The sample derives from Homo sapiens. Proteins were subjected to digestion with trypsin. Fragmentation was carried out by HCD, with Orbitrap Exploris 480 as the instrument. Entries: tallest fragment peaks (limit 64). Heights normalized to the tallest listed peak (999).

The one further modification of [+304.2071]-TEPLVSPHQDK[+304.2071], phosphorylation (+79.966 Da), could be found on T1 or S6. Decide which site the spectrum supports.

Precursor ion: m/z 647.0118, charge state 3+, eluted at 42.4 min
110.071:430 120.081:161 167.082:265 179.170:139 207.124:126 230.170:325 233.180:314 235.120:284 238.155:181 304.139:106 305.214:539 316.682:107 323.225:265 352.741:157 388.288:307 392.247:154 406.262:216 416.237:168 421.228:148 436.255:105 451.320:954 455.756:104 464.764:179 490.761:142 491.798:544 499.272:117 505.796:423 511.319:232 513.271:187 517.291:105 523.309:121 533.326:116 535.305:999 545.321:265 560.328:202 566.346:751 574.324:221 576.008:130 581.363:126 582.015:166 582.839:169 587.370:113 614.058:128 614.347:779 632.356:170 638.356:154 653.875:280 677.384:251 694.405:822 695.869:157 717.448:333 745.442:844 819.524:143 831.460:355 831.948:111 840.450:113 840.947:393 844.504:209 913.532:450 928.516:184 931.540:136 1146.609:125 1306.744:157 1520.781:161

The position is S6, as in [+304.2071]-TEPLVS[+79.9663]PHQDK[+304.2071]. On the basis of b1 at 406.262, b2 at 535.305 and b4 at 745.442, the site that fits is S6, not T1.

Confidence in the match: very strong, 99%
What each peak is: 110.071 [immonium H], 207.124 [PH-CO internal], 235.120 [PH internal], 305.214 [cleaved tag], 406.262 [b1], 416.237 [y4++], 451.320 [y1], 455.756 [y5-H2O++], 464.764 [y5++], 499.272 [y6-H3PO4++], 517.291 [b2-H2O], 535.305 [b2], 566.346 [y2], 574.324 [b8-H3PO4++], 614.347 [p-H3PO4+++], 632.356 [b3], 638.356 [b9-H3PO4++], 653.875 [y9-H3PO4++], 677.384 [y3-NH3], 694.405 [y3], 695.869 [b10-H3PO4++], 717.448 [a4], 745.442 [b4], 831.460 [y4], 844.504 [b5], 913.532 [b6-H3PO4], 928.516 [y5], 1306.744 [y9-H3PO4]